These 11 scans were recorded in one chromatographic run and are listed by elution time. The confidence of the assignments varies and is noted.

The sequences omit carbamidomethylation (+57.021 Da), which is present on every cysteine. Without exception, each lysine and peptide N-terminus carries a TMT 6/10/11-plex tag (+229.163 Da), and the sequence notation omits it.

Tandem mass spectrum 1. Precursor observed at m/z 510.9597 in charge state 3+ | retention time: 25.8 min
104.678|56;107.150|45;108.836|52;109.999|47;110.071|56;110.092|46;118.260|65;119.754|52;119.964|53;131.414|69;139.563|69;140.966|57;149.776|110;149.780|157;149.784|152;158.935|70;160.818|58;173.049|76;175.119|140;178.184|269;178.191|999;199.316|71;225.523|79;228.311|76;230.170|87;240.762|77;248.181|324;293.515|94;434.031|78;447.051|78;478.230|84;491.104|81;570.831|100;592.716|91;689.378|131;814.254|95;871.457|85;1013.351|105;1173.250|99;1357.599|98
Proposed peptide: no confident match

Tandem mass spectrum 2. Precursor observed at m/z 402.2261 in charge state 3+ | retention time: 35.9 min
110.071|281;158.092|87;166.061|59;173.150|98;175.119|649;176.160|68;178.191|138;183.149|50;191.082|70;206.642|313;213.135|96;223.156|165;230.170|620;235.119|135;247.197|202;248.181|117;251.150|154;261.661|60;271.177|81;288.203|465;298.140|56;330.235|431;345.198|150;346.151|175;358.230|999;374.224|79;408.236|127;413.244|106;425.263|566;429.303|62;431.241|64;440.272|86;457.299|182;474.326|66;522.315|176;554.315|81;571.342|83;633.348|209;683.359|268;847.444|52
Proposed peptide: SQTSFHLR
Confidence: low
Ion assignments:
110.071|281 <Imm-H>;158.092|87 <y1-NH3>;166.061|59 <?>;173.150|98 <?>;175.119|649 <y1>;176.160|68 <?>;178.191|138 <?>;183.149|50 <?>;191.082|70 <?>;206.642|313 <?>;213.135|96 <y3++>;223.156|165 <?>;230.170|620 <tag ion>;235.119|135 <?>;247.197|202 <?>;248.181|117 <?>;251.150|154 <?>;261.661|60 <?>;271.177|81 <y2-NH3>;288.203|465 <y2>;298.140|56 <?>;330.235|431 <?>;345.198|150 <?>;346.151|175 <?>;358.230|999 <?>;374.224|79 <?>;408.236|127 <y3-NH3>;413.244|106 <?>;425.263|566 <y3>;429.303|62 <?>;431.241|64 <?>;440.272|86 <?>;457.299|182 <?>;474.326|66 <?>;522.315|176 <?>;554.315|81 <?>;571.342|83 <?>;633.348|209 <?>;683.359|268 <?>;847.444|52 <?>

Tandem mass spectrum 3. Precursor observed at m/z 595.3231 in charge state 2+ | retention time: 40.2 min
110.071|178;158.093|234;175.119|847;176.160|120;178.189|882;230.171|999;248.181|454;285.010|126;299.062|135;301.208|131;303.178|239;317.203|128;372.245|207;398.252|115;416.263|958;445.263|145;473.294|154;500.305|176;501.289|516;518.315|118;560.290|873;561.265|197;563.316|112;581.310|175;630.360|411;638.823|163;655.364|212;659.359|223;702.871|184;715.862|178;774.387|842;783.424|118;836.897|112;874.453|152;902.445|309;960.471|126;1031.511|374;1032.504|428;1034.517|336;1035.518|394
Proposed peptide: SQDVDQLR
Confidence: very high
Ion assignments:
110.071|178 <?>;158.093|234 <y1-NH3>;175.119|847 <y1>;176.160|120 <?>;178.189|882 <?>;230.171|999 <tag ion>;248.181|454 <?>;285.010|126 <?>;299.062|135 <?>;301.208|131 <?>;303.178|239 <?>;317.203|128 <b1>;372.245|207 <?>;398.252|115 <y3-H2O>;416.263|958 <y3>;445.263|145 <b2>;473.294|154 <?>;500.305|176 <?>;501.289|516 <?>;518.315|118 <?>;560.290|873 <b3>;561.265|197 <?>;563.316|112 <?>;581.310|175 <?>;630.360|411 <y5>;638.823|163 <?>;655.364|212 <?>;659.359|223 <b4>;702.871|184 <?>;715.862|178 <?>;774.387|842 <b5>;783.424|118 <?>;836.897|112 <?>;874.453|152 <a6>;902.445|309 <b6>;960.471|126 <?>;1031.511|374 <?>;1032.504|428 <?>;1034.517|336 <?>;1035.518|394 <?>

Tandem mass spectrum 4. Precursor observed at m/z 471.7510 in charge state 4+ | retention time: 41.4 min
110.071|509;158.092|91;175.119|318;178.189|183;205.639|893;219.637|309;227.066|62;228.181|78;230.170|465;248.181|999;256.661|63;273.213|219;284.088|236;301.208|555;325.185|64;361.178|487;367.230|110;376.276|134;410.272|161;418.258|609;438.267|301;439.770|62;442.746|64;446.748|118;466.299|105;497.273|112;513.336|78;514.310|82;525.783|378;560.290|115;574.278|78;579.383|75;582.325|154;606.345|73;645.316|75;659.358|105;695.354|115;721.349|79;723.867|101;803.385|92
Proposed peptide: unknown

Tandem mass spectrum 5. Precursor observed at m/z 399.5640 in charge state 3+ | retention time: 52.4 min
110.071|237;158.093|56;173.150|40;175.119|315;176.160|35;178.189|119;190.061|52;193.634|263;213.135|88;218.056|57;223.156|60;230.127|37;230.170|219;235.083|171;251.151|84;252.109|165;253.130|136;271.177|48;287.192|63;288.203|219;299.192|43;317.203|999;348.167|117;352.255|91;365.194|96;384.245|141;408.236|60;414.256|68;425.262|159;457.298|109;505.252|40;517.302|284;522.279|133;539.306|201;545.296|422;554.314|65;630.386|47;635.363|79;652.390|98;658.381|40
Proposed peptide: SPMLNHLR
Confidence: very high
Ion assignments:
110.071|237 <Imm-H>;158.093|56 <y1-NH3>;173.150|40 <?>;175.119|315 <y1>;176.160|35 <?>;178.189|119 <?>;190.061|52 <?>;193.634|263 <?>;213.135|88 <y3++>;218.056|57 <?>;223.156|60 <internal HL-CO>;230.127|37 <?>;230.170|219 <tag ion>;235.083|171 <?>;251.151|84 <internal HL>;252.109|165 <internal NH>;253.130|136 <?>;271.177|48 <y2-NH3>;287.192|63 <?>;288.203|219 <y2>;299.192|43 <?>;317.203|999 <b1>;348.167|117 <?>;352.255|91 <?>;365.194|96 <internal LNH>;384.245|141 <?>;408.236|60 <y3-NH3>;414.256|68 <b2>;425.262|159 <y3>;457.298|109 <?>;505.252|40 <?>;517.302|284 <a3>;522.279|133 <y4-NH3>;539.306|201 <y4>;545.296|422 <b3>;554.314|65 <?>;630.386|47 <a4>;635.363|79 <y5-NH3>;652.390|98 <y5>;658.381|40 <b4>

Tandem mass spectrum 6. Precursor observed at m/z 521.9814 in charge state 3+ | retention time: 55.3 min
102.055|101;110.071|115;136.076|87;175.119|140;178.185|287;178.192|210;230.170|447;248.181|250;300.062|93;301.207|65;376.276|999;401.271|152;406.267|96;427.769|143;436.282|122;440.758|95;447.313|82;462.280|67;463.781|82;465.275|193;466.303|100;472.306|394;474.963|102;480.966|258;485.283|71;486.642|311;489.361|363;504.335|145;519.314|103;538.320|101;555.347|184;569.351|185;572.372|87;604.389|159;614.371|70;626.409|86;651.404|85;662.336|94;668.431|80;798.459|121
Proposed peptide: unassigned

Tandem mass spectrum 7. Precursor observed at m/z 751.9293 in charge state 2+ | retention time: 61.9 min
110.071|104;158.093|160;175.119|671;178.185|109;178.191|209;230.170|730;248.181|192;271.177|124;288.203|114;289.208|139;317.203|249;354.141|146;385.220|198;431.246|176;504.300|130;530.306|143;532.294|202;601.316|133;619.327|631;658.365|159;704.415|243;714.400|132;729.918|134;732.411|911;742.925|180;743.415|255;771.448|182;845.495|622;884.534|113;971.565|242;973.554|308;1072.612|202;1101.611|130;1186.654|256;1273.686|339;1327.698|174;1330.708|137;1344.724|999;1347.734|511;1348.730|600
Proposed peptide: SNTSLLQQNLR
Confidence: very high
Ion assignments:
110.071|104 <?>;158.093|160 <y1-NH3>;175.119|671 <y1>;178.185|109 <?>;178.191|209 <?>;230.170|730 <tag ion>;248.181|192 <?>;271.177|124 <y2-NH3>;288.203|114 <y2>;289.208|139 <a1>;317.203|249 <b1>;354.141|146 <?>;385.220|198 <y3-NH3>;431.246|176 <b2>;504.300|130 <a3>;530.306|143 <y4>;532.294|202 <b3>;601.316|133 <b4-H2O>;619.327|631 <b4>;658.365|159 <y5>;704.415|243 <a5>;714.400|132 <b5-H2O>;729.918|134 <?>;732.411|911 <b5>;742.925|180 <parent-H2O++>;743.415|255 <parent-NH3++>;771.448|182 <y6>;845.495|622 <b6>;884.534|113 <y7>;971.565|242 <y8>;973.554|308 <b7>;1072.612|202 <y9>;1101.611|130 <b8>;1186.654|256 <y10>;1273.686|339 <?>;1327.698|174 <?>;1330.708|137 <?>;1344.724|999 <?>;1347.734|511 <?>;1348.730|600 <?>

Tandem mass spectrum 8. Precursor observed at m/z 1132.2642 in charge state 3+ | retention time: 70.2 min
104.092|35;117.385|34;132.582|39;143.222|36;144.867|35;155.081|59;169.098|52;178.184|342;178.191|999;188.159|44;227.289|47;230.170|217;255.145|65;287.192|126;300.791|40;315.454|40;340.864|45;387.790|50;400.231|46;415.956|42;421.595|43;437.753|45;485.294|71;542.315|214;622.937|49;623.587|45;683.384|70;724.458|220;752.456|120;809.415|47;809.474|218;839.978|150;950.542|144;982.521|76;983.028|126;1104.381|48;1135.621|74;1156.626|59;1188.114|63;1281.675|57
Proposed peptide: unknown

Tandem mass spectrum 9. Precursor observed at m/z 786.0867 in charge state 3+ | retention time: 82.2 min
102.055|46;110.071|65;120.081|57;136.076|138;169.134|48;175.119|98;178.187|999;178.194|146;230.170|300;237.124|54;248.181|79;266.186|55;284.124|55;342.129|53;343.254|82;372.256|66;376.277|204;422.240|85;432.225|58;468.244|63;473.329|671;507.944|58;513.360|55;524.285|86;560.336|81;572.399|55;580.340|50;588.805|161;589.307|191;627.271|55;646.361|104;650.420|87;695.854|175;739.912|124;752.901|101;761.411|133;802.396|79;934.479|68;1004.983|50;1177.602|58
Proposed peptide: no peptide assigned

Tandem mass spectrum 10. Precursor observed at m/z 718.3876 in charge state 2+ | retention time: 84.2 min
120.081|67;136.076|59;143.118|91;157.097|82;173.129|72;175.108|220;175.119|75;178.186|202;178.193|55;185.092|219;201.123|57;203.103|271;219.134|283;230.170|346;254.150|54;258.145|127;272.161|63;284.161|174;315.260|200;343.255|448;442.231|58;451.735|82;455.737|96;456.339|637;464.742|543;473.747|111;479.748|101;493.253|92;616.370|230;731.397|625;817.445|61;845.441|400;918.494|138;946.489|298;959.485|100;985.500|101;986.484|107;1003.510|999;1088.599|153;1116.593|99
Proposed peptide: not identified

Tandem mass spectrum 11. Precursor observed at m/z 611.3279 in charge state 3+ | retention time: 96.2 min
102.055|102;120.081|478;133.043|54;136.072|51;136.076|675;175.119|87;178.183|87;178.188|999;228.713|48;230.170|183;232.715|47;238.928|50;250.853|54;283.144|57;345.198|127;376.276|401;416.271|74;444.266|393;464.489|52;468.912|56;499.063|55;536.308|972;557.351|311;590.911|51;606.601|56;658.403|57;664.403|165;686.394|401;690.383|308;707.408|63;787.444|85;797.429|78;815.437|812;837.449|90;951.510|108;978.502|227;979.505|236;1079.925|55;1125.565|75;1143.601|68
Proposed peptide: unassigned

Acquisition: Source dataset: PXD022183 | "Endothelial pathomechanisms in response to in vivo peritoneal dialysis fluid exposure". Derived from Homo sapiens. The study examines how exposure to conventional glucose-based peritoneal dialysis fluid changes the proteome of peritoneal vascular endothelium. Omental arterioles were micro-dissected from biopsies of children on peritoneal dialysis and of age-matched controls with normal renal function, then compared by TMT multiplexed proteomics; a parallel in vitro endothelial cell model tested dialysis fluid with and without alanyl-glutamine. Micro-dissected arteriolar rings lysed in urea/thiourea/CHAPS buffer, FASP tryptic digestion, TMT 10-plex labelling, pooled, high-pH reverse-phase offline fractionation, low-pH nano-LC-MS/MS with data-dependent top-15 HCD on Orbitrap. Digestion: trypsin. Fragmentation was carried out by HCD, with Q Exactive as the instrument.